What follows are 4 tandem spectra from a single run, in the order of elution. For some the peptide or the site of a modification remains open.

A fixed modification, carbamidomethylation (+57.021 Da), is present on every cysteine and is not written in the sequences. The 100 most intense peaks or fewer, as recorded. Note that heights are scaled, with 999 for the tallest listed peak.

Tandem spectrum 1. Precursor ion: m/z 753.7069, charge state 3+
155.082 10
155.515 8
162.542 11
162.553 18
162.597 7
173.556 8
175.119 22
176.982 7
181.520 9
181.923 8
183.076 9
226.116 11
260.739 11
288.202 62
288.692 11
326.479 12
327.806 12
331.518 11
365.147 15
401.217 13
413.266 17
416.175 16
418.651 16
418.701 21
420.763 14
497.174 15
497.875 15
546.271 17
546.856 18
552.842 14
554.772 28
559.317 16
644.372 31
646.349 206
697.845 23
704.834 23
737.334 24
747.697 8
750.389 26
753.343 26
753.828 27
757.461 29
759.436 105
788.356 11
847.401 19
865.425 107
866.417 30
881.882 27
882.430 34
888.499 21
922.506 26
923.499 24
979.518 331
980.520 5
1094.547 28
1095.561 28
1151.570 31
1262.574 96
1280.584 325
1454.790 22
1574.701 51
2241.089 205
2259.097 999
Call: EAFRVFDKDGN[+0.9840]GYISAAELR
Estimated probability: 99%
Runners-up: n/a
Modified residues: deamidation on N11 | Chemical formula: C100H151N27O33 | Theoretical neutral mass: 2258.0968 Da | Precursor error: +0.9 ppm
Marked peaks:
- 175.119: y1
- 288.202: y2
- 559.317: y5
- 646.349: y6
- 759.436: y7
- 922.506: y8
- 979.518: y9
- 1094.547: y10
- 1151.570: y11
- 697.845: y13^2
- 750.389: b6
- 865.425: b7
- 554.772: b9^2
- 1280.584: b11
- 183.076: b2-18
- 847.401: b7-18
- 1262.574: b11-18
- 747.697: precursor-18^3
- 2259.097: precursor
- 416.175: int DKDG
- 980.520: y9 13C

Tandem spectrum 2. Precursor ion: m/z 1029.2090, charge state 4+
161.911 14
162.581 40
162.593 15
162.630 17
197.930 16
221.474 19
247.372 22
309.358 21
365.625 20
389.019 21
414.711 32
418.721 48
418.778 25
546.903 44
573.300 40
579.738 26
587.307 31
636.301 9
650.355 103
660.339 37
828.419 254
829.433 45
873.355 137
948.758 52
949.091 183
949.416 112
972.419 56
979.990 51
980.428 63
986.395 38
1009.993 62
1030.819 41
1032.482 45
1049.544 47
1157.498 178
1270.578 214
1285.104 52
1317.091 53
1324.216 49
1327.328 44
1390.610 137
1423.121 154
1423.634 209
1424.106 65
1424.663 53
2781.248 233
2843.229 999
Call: RLS[+79.9663]DSSFVANLPN[+0.9840]GYM[+15.9949]MDLQRPSSSSSSSSPASPATER
Estimated probability: 55%
Runners-up: n/a
Marked peaks:
- 573.300: y5
- 660.339: y6
- 828.419: y8
- 414.711: y8^2
- 1009.993: y20^2
- 948.758: y27^3
- 873.355: b7
- 972.419: b8
- 1157.498: b10
- 1270.578: b11

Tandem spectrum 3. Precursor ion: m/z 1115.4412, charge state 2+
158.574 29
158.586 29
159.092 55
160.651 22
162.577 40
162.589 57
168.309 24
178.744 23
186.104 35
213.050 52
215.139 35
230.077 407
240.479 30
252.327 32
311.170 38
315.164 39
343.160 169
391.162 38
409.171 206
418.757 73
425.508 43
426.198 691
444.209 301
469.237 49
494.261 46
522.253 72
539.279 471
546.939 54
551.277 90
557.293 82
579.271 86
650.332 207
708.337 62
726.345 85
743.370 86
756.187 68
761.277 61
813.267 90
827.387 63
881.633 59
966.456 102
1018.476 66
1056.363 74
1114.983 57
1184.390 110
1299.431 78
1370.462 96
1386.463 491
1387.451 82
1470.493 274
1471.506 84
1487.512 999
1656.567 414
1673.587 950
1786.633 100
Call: DNLTLWTSDQQDDEGGEGNN, carrying a sodium ion in place of a proton (+21.982 Da) at an undetermined site
Estimated probability: 90%
Runners-up: n/a
Marked peaks:
- 813.267: y8
- 1299.431: y12
- 1386.463: y13
- 1487.512: y14
- 1673.587: y15
- 230.077: b2
- 343.160: b3
- 444.209: b4
- 557.293: b5
- 743.370: b6
- 1470.493: y14-17
- 1656.567: y15-17
- 213.050: b2-17
- 426.198: b4-18
- 539.279: b5-18
- 726.345: b6-17
- 827.387: b7-17
- 315.164: a3
- 215.139: int LT
- 159.092: imm W
- 1471.506: y14-17 13C

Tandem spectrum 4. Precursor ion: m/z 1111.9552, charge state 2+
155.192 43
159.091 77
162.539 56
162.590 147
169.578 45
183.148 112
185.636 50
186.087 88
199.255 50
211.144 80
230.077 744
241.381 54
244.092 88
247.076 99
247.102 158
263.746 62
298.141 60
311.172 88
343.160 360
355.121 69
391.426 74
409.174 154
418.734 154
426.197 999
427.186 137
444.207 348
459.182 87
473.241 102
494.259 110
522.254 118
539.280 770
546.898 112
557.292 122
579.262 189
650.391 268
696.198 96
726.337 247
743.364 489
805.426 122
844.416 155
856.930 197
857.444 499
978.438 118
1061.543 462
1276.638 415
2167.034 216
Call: DNLTLWTSENQGDEAGDNEN at M+1
Estimated probability: 45%
Runners-up: DNLTLWTSDQQDDEGGEANN at M+1, 30%; DNLTLWTSDNAADEGEGGDGGE, 15%
Marked peaks for the first candidate:
- 230.077: b2
- 343.160: b3
- 444.207: b4
- 557.292: b5
- 743.364: b6
- 844.416: b7
- 244.092: y2-18
- 426.197: b4-18
- 539.280: b5-18
- 726.337: b6-17
- 186.087: int QG
- 459.182: int SENQ
- 159.091: imm W

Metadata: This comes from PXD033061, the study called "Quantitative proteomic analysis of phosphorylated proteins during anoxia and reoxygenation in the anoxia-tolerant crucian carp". Sample origin: Carassius carassius. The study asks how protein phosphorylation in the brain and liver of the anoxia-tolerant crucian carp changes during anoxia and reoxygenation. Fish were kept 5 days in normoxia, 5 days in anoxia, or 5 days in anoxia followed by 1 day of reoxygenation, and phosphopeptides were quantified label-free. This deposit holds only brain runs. Enzyme used for proteolysis: trypsin. The mass spectrometer was Q Exactive.